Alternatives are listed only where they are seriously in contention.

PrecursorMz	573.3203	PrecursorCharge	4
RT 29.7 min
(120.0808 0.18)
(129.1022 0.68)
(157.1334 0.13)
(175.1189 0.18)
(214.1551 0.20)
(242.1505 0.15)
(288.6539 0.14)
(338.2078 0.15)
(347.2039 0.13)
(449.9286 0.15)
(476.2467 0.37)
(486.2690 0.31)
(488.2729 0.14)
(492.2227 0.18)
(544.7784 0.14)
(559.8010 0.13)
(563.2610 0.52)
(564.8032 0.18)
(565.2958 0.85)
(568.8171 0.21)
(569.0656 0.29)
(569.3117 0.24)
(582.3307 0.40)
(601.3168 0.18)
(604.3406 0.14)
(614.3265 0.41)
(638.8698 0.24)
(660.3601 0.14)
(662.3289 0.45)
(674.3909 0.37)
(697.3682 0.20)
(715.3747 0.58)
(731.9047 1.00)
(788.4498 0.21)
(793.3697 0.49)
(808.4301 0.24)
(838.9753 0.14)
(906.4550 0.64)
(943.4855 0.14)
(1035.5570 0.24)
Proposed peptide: ERTVQTLDALKNLGFKEATR 99%
Mass error: +3.5 ppm
Explained peaks: 175.1189 is y(1), 347.2039 is y(3), 476.2467 is y(4), 604.3406 is y(5), 808.4301 is y(7), 1035.5570 is y(9), 582.3307 is y(10)++, 638.8698 is y(11)++, 674.3909 is y(12)++, 449.9286 is y(12)+++, 731.9047 is y(13)++, 488.2729 is y(13)+++, 788.4498 is y(14)++, 838.9753 is y(15)++, 486.2690 is b(4), 614.3265 is b(5), 715.3747 is b(6), 943.4855 is b(8), 697.3682 is b(6)-H2O, 568.8171 is precursor-H2O++++, 569.0656 is precursor-NH3++++, 120.0808 is imm. F, 569.3117 is precursor-NH3++++ isotope
Further peaks fit a co-eluting peptide: QLLMVAGMER/2 at m/z 574.30, with 242.1505 is b(2), 492.2227 is y(4), 563.2610 is y(5), 662.3289 is y(6), 793.3697 is y(7), 906.4550 is y(8)

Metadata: The material is from Akkermansia muciniphila ATCC BAA-835. The sample: strain: MucT (ATCC BAA-835); material: cells; medium: basal medium; treatment: vehicle control; time: 12 h. The sample was digested using trypsin. The measurements used Orbitrap Exploris 480 as the mass spectrometer and HCD for fragmentation.